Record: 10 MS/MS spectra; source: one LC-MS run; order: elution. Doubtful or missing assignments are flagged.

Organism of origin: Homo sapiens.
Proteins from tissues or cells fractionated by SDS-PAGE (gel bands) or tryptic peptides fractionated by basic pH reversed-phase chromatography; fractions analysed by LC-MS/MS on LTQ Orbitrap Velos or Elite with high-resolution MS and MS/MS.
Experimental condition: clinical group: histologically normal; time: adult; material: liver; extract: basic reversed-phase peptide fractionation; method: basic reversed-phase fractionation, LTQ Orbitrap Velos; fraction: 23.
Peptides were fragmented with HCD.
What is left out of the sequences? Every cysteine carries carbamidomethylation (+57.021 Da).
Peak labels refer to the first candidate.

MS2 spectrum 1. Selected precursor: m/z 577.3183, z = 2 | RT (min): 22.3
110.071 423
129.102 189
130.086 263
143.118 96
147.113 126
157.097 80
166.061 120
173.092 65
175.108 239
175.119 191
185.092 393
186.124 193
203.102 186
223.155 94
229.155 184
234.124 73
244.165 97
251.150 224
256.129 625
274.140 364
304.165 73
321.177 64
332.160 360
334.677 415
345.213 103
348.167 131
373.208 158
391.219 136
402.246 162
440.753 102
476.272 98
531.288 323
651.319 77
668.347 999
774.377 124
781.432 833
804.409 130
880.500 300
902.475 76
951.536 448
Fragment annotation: 110.071 -> imm H; 173.092 -> int(TA); 175.108 -> a2; 175.119 -> y1; 185.092 -> b2-H2O; 203.102 -> b2; 223.155 -> int(IH-CO); 251.150 -> int(IH); 256.129 -> b3-H2O; 274.140 -> b3; 334.677 -> y5(2+); 345.213 -> a4; 373.208 -> b4; 391.219 -> y6(2+); 402.246 -> y3; 440.753 -> y7(2+); 476.272 -> y8(2+); 531.288 -> y4; 651.319 -> y5-NH3; 668.347 -> y5; 781.432 -> y6; 880.500 -> y7; 951.536 -> y8
Rank 1: TTAVIHEVQR
ID confidence: 99%
Backbone bonds with an ion: 7 of 9
Observed mass: 1152.622 Da
Residues whose order the peaks leave open: V8-Q9

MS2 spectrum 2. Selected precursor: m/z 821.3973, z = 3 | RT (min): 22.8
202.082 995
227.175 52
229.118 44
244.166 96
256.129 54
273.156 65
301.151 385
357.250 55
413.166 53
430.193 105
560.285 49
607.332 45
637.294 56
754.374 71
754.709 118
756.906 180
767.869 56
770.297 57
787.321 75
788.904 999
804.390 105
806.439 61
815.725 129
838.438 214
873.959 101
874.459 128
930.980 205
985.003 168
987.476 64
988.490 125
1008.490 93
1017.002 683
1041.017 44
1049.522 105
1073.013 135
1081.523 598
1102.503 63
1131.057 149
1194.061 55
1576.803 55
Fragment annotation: 202.082 -> b2; 229.118 -> int(VE); 273.156 -> a3; 301.151 -> b3; 357.250 -> y3; 413.166 -> b4-NH3; 430.193 -> b4; 754.374 -> y20(3+); 754.709 -> y20(3+) 13C; 756.906 -> y13-CH4SO(2+); 770.297 -> b8-NH3; 787.321 -> b8; 788.904 -> y13(2+); 806.439 -> y14-CH4SO(2+); 815.725 -> precursor-NH3(3+); 838.438 -> y14(2+); 873.959 -> y15(2+); 874.459 -> y15(2+) 13C; 930.980 -> y16(2+); 985.003 -> y18-CH4SO(2+); 988.490 -> y17(2+); 1008.490 -> y18-NH3(2+); 1017.002 -> y18(2+); 1049.522 -> y19-CH4SO(2+); 1073.013 -> y19-NH3(2+); 1081.523 -> y19(2+); 1131.057 -> y20(2+); 1576.803 -> y13
Rank 1: SNVEGDNAVPM(ox)QHNNRPTQPLK
ID confidence: 90%
Backbone bonds with an ion: 9 of 21
Observed mass: 2461.170 Da
Residues whose order the peaks leave open: S1-N2, P10-Q19, P20-K22

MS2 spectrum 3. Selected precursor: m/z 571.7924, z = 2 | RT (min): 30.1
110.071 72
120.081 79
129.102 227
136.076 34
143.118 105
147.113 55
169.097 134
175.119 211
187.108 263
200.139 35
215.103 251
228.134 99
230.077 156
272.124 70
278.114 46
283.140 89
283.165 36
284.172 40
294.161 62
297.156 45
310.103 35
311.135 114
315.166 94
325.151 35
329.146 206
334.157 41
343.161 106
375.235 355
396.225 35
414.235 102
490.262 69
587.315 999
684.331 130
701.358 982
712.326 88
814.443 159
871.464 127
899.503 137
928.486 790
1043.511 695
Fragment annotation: 175.119 -> y1; 187.108 -> a2; 200.139 -> int(IN-CO); 215.103 -> b2; 228.134 -> int(IN); 230.077 -> int(DGG); 272.124 -> b3; 294.161 -> y5(2+); 311.135 -> b4-H2O; 329.146 -> b4; 343.161 -> int(DGGI); 375.235 -> y3; 490.262 -> y4; 587.315 -> y5; 684.331 -> y6-NH3; 701.358 -> y6; 814.443 -> y7; 871.464 -> y8; 928.486 -> y9; 1043.511 -> y10
Rank 1: VDGGINPDSLR
ID confidence: 99%
Backbone bonds with an ion: 9 of 10
Observed mass: 1141.570 Da
Residues whose order the peaks leave open: S9-L10

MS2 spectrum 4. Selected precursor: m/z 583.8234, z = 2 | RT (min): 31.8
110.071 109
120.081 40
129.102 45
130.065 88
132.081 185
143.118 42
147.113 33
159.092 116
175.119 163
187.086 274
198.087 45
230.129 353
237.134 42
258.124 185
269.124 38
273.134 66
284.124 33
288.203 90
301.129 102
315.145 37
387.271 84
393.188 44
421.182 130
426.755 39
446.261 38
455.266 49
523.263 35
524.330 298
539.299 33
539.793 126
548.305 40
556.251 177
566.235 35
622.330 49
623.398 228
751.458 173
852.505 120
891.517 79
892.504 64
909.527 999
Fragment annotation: 110.071 -> imm H; 159.092 -> imm W; 175.119 -> y1; 230.129 -> a2; 237.134 -> int(VH); 258.124 -> b2; 288.203 -> y2; 315.145 -> b3; 387.271 -> y3; 426.755 -> y7(2+); 446.261 -> y8-H2O(2+); 455.266 -> y8(2+); 524.330 -> y4; 539.299 -> y9-H2O(2+); 539.793 -> y9-NH3(2+); 548.305 -> y9(2+); 623.398 -> y5; 751.458 -> y6; 852.505 -> y7; 891.517 -> y8-H2O; 892.504 -> y8-NH3; 909.527 -> y8
Rank 1: AWGTQVHVIR
ID confidence: 99%
Backbone bonds with an ion: 9 of 9
Observed mass: 1165.632 Da
Residues whose order the peaks leave open: none

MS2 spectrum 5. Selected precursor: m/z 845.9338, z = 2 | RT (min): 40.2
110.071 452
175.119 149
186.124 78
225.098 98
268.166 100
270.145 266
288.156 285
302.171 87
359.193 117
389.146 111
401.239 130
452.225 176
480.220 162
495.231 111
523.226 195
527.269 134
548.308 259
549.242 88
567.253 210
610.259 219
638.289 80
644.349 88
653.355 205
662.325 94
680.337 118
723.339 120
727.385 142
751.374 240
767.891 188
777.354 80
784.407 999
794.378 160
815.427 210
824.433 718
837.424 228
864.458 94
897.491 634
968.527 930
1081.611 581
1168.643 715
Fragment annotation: 110.071 -> imm H; 175.119 -> y1; 186.124 -> a2; 225.098 -> int(HS); 270.145 -> int(SIS-H2O); 288.156 -> int(SIS); 495.231 -> a5; 523.226 -> b5; 527.269 -> y5; 610.259 -> b6; 644.349 -> y13-H2O(2+); 653.355 -> y13(2+); 723.339 -> b7; 727.385 -> y7; 767.891 -> y16(2+); 784.407 -> y8; 794.378 -> b8; 837.424 -> precursor-NH3(2+); 897.491 -> y9; 968.527 -> y10; 1081.611 -> y11; 1168.643 -> y12
Rank 1: (carb)-LGGDHSLAIGSISGHAR
ID confidence: 99%
Backbone bonds with an ion: 10 of 16
Observed mass: 1689.853 Da
Residues whose order the peaks leave open: G2-D4, S11-I12, S13-A16

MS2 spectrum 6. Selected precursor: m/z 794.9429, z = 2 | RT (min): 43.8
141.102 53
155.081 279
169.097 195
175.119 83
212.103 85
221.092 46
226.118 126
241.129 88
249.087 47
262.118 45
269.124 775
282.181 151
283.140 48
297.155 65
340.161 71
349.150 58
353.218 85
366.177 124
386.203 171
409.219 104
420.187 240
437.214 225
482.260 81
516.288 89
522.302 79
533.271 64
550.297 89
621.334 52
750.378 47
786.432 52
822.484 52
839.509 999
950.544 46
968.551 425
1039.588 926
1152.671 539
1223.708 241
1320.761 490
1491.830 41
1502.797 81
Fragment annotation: 141.102 -> int(PA-CO); 155.081 -> b2; 169.097 -> int(PA); 175.119 -> y1; 212.103 -> int(NP); 241.129 -> a3; 269.124 -> b3; 282.181 -> int(PAL); 283.140 -> int(NPA); 340.161 -> int(GNPA); 349.150 -> b4-NH3; 353.218 -> int(PALA); 366.177 -> b4; 409.219 -> a5; 420.187 -> b5-NH3; 437.214 -> b5; 482.260 -> int(PALAE); 516.288 -> y4; 522.302 -> a6; 533.271 -> b6-NH3; 550.297 -> b6; 621.334 -> b7; 750.378 -> b8; 786.432 -> precursor-NH3(2+); 822.484 -> y7-NH3; 839.509 -> y7; 950.544 -> y8-H2O; 968.551 -> y8; 1039.588 -> y9; 1152.671 -> y10; 1223.708 -> y11; 1320.761 -> y12; 1491.830 -> y14
Rank 1: PGNPALAEPLIQNVR
ID confidence: 99%
Backbone bonds with an ion: 10 of 14
Observed mass: 1587.871 Da
Residues whose order the peaks leave open: P9-I11, Q12-V14

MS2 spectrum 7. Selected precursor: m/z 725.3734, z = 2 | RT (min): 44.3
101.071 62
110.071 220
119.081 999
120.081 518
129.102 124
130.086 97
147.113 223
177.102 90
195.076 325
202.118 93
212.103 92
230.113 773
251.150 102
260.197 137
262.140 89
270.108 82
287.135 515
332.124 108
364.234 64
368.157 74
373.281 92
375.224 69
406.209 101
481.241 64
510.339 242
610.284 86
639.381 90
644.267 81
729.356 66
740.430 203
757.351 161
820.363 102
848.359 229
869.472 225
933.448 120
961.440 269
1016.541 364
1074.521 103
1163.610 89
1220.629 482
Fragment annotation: 101.071 -> imm Q; 110.071 -> imm H; 120.081 -> imm F; 129.102 -> y1-H2O; 130.086 -> y1-NH3; 147.113 -> y1; 202.118 -> a2; 212.103 -> b2-H2O; 230.113 -> b2; 251.150 -> int(HL); 260.197 -> y2; 270.108 -> b3-NH3; 287.135 -> b3; 364.234 -> int(HLL); 368.157 -> int(TEH); 373.281 -> y3; 481.241 -> int(TEHL); 510.339 -> y4; 639.381 -> y5; 740.430 -> y6; 869.472 -> y7; 1016.541 -> y8; 1163.610 -> y9; 1220.629 -> y10
Rank 1: TQGFFETEHLLK
ID confidence: 99%
Backbone bonds with an ion: 10 of 11
Observed mass: 1448.732 Da
Residues whose order the peaks leave open: T1-Q2

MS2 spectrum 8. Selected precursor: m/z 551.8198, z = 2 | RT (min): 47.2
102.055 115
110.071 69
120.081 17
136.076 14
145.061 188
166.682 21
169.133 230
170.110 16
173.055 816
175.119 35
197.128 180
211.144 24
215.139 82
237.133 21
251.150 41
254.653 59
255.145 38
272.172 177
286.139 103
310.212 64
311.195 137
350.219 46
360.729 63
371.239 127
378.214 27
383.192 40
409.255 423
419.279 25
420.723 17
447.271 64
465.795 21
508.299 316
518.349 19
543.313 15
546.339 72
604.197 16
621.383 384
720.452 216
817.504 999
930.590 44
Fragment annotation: 102.055 -> imm E; 110.071 -> imm H; 145.061 -> a1; 169.133 -> int(PV-CO); 173.055 -> b1; 175.119 -> y1; 197.128 -> int(PV); 211.144 -> int(LP); 237.133 -> int(HV); 251.150 -> int(LH); 254.653 -> y4(2+); 255.145 -> y2-NH3; 272.172 -> y2; 286.139 -> b2; 310.212 -> int(LPV); 311.195 -> y5(2+); 350.219 -> int(VLH); 360.729 -> y6(2+); 371.239 -> y3; 383.192 -> b3; 409.255 -> y7(2+); 447.271 -> int(PVLH); 465.795 -> y8(2+); 508.299 -> y4; 543.313 -> precursor-NH3(2+); 546.339 -> int(PVLHV); 621.383 -> y5; 720.452 -> y6; 817.504 -> y7; 930.590 -> y8
Rank 1: (carb)-ELPVLHVPR
ID confidence: 99%
Backbone bonds with an ion: 8 of 8
Observed mass: 1101.625 Da
Residues whose order the peaks leave open: none

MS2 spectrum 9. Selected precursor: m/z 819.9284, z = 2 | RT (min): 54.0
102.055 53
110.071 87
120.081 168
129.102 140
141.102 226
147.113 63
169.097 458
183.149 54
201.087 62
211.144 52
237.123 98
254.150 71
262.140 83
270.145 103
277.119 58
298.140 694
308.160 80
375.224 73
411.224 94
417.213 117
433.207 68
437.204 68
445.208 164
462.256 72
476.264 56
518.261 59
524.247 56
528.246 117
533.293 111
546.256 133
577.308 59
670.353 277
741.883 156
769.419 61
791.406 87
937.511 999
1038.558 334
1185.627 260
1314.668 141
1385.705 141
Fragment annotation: 102.055 -> imm E; 110.071 -> imm H; 120.081 -> imm F; 129.102 -> a1; 141.102 -> int(PA-CO); 147.113 -> y1; 169.097 -> int(PA); 201.087 -> int(AE); 254.150 -> b2; 262.140 -> y2; 270.145 -> int(TPA); 277.119 -> int(EF); 298.140 -> int(PAE); 375.224 -> y3; 417.213 -> int(FTPA); 445.208 -> int(PAEF); 462.256 -> y4; 476.264 -> int(PAVHA); 533.293 -> y5; 546.256 -> int(PAEFT); 670.353 -> y6; 741.883 -> y14(2+); 769.419 -> y7; 937.511 -> y9; 1038.558 -> y10; 1185.627 -> y11; 1314.668 -> y12; 1385.705 -> y13
Rank 1: (carb)-LPAEFTPAVHASLDK
ID confidence: 99%
Backbone bonds with an ion: 13 of 14
Observed mass: 1637.842 Da
Residues whose order the peaks leave open: P7-A8

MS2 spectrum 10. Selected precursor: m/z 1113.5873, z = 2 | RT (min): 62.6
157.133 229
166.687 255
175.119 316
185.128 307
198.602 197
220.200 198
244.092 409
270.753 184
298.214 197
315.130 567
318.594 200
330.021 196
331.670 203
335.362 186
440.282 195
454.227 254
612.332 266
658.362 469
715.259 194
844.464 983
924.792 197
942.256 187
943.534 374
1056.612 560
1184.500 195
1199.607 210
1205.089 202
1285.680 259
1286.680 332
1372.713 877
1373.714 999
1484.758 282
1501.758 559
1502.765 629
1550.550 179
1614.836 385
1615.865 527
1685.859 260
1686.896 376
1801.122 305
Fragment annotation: 157.133 -> a2; 175.119 -> y1; 185.128 -> b2; 244.092 -> int(N(deam)Q); 298.214 -> b3; 315.130 -> int(N(deam)QA); 612.332 -> b6; 658.362 -> y5; 844.464 -> y7; 943.534 -> y8; 1056.612 -> y9; 1285.680 -> y11; 1286.680 -> y11 13C; 1372.713 -> y12; 1373.714 -> y12 13C; 1501.758 -> y13; 1502.765 -> y13 13C; 1614.836 -> y14; 1685.859 -> y15
Rank 1: ALLN(deam)QALESNDLVSVQNQLR
ID confidence: 55%
Could also be: ALLNQ(deam)ALESNDLVSVQNQLR (confidence 45%)
The site of the modification is ambiguous.
Observed mass: 2225.160 Da